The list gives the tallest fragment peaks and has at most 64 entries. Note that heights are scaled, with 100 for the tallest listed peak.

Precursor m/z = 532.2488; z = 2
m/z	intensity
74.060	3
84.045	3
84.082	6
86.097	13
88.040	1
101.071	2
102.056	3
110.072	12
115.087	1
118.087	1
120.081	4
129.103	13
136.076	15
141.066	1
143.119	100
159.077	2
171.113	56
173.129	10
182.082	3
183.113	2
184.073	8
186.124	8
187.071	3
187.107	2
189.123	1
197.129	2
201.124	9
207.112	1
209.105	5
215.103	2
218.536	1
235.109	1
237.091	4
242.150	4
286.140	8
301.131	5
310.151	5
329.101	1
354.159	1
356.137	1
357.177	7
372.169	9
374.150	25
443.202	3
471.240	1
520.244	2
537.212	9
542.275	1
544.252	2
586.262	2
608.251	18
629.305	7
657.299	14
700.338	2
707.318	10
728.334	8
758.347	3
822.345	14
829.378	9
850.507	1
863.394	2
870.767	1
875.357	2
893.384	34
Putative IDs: {"AVADVAYHAM(+15.99)": 0.99}
Precursor error: +2.5 ppm | From protein: Unconventional myosin-IXa (MYO9A, B2RTY4) | Species: Homo sapiens | Neutral mass: 1062.483 Da | Residues the ladder does not order: A1-V2, A9-M10
Ions assigned: imm. D (88.040), y1-CH4SO (102.056), imm. H (110.072), imm. Y (136.076), a2 (143.119), internal-AD-CO (159.077), b2 (171.113), internal-AD (187.071), internal-DV-CO (187.107), internal-AY-CO (207.112), internal-HA (209.105), internal-DV (215.103), internal-AY (235.109), y2 (237.091), b3 (242.150), internal-VAD (286.140), internal-YH (301.131), y3-CH4SO (310.151), y6 2+ (354.159), y3-H2O (356.137), b4 (357.177), internal-AYH (372.169), y3 (374.150), internal-AYHA (443.202), y4 (537.212), y5-CH4SO (544.252), y5 (608.251), y6 (707.318), y7-CH4SO (758.347), y7 (822.345), y8 (893.384)

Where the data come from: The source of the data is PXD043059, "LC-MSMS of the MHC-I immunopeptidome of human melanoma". Taxon: Homo sapiens. The sample: extract: MHC class I immunoprecipitated peptides. Peptides analyzed as is, no protease digest. Mass spectrometer used: orbitrap.